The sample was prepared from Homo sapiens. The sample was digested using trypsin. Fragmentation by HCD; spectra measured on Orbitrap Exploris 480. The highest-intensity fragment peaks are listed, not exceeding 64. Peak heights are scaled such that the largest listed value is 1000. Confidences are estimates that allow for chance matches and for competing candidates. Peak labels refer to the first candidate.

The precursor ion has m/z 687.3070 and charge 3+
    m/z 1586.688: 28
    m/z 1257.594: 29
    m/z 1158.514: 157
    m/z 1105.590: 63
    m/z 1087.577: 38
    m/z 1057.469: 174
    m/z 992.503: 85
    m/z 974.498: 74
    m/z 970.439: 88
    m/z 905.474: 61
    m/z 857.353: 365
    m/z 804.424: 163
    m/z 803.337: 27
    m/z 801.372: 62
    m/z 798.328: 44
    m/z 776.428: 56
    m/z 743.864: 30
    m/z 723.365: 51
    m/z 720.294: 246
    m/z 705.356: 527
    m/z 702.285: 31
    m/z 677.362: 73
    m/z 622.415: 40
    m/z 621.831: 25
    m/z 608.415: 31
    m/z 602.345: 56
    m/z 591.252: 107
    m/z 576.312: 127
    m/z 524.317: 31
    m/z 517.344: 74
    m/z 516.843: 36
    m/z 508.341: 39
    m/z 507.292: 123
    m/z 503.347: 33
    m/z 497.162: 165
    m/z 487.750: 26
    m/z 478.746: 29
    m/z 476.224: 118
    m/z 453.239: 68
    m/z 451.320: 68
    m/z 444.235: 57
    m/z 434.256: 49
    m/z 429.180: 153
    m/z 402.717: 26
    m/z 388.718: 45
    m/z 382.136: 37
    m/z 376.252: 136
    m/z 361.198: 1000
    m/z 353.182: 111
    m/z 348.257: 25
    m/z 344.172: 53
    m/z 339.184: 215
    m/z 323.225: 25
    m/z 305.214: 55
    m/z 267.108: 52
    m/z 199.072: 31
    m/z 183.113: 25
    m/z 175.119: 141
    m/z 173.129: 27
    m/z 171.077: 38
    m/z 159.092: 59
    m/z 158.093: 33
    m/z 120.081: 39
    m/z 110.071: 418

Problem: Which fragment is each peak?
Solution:
y(1) +R	175.119
y(2) +W	361.198
y(3) +D	476.224
y(4) +D	591.252
y(5) +E	720.294
y(6) +H	857.353
y(6)(2+)	429.180
y(7) +L	970.439
y(8) +S	1057.469
y(9) +T	1158.514
y(10) +V	1257.594
b(1) +(+304.21)-A	376.252
b(2) +M	507.292
b(4) +S(+79.97)E	803.337
y(1)-NH3	158.093
y(2)-NH3	344.172
y(5)-H2O	702.285
y(13)-H3PO4	1586.688
b(3)-H3PO4	576.312
b(4)-H3PO4	705.356
b(5)-H3PO4	804.424
b(6)-H3PO4	905.474
b(7)-H3PO4	992.503
b(8)-H3PO4	1105.590
b(9)-H3PO4(2+)	621.831
b(11)-H3PO4(2+)	743.864
b(12)-H3PO4(2+)	801.372
a(1)	348.257
HE internal	267.108
HED internal	382.136
S(+79.97)EVT internal	497.162
H immonium	110.071
W immonium	159.092
intact tag	305.214

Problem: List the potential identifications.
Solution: (+304.21)-AMS(+79.97)EVTSLHEDDWR
ID confidence: near certain, 99%